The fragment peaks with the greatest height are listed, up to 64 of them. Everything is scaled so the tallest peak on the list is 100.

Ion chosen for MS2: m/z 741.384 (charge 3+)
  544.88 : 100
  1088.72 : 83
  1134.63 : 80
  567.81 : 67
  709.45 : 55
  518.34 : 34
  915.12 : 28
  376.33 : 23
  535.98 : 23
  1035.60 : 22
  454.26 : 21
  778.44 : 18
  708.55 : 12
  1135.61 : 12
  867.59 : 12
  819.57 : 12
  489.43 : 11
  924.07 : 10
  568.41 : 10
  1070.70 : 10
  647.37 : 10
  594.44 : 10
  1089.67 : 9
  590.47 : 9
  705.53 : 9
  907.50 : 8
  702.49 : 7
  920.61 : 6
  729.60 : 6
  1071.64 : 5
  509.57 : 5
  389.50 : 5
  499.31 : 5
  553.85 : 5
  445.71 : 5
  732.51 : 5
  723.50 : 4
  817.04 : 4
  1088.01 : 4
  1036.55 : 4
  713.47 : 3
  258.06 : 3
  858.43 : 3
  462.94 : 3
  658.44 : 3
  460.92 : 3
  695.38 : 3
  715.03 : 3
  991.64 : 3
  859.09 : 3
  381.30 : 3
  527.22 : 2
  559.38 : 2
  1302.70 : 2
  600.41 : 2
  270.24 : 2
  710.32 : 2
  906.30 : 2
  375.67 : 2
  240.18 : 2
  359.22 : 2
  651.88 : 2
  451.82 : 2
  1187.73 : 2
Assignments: y1 (376.33), y2 (489.43), y3 (590.47), y4 (705.53), y5 (819.57), y6 (920.61), y6^2+ (460.92), y7 (991.64), y8 (1088.72), y8^2+ (544.88), y9 (1187.73), y9^2+ (594.44), y10^2+ (658.44), b4 (647.37), b5 (778.44), b6 (907.50), b6^2+ (454.26), b7 (1035.60), b7^2+ (518.34), b8 (1134.63), b8^2+ (567.81), b10 (1302.70), b11^2+ (702.49), b13^2+ (817.04), b14^2+ (867.59), b15^2+ (924.07), y8-H2O (1070.70), y8-H2O^2+ (535.98), b14-H2O^2+ (858.43), b15-H2O^2+ (915.12), b7 isotope (1036.55), y8 isotope (1089.67), b8 isotope (1135.61)
Putative peptide: (+229.16)-SDTNMEQVPATNDTIK(+229.16)
Confidence: 99%
Modified residues: a TMT 6/10/11-plex tag on the N-terminus and a TMT 6/10/11-plex tag on K16
Theoretical neutral mass: 2221.1302 Da
Explained intensity: 79%
Backbone bonds with an ion: 12 of 15
Protein match: Mitogen-activated protein kinase kinase kinase 7 (MAP3K7, O43318)
Stretches of unproven order: S1-N4

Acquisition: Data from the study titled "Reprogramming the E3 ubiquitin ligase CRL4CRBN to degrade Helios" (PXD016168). This sample is of Homo sapiens origin. Sample details: run type: fraction series; strain: Jurkat; material: cells; health: T-cell acute lymphoblastic leukemia cell line; time: 4 hours; tmt channels: vehicle (DMSO) x3, ALV1 1 µM, ALV2 1 µM; fraction: 20. Proteolytic enzyme: trypsin. These are CID spectra acquired on Orbitrap Fusion Lumos. The fragment scans are low resolution (about ±0.5 m/z).